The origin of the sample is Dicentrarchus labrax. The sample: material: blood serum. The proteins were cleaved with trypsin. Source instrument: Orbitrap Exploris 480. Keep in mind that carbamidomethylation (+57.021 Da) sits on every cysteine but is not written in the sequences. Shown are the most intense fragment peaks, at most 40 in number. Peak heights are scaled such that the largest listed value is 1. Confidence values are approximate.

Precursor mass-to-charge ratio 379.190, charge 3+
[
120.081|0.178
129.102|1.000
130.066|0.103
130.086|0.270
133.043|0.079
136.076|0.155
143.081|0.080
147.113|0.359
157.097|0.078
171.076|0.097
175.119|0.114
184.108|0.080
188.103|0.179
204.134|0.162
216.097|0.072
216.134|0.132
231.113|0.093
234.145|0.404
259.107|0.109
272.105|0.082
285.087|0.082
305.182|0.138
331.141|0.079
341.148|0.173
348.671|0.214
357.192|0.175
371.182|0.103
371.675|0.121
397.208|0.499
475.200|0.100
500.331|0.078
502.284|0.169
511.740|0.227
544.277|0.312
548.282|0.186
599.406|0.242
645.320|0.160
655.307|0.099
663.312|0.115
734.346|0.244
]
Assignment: ICKAN(deam)GWTGK
Reliability: 99%
Modified residues: deamidation on N5; Monoisotopic mass: 1134.5492 Da; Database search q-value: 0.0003; Neutral mass: 1134.548 Da; Order taken from the database: C2-K3, G6-W7
Identified fragments:
mz,ion
147.113,y1
204.134,y2
305.182,y3
548.282,y5
663.312,y6
734.346,y7
511.740,y9²⁺
129.102,y1-H2O
130.086,y1-NH3
475.200,int(CKAN(deam))
133.043,Imm-C(cam)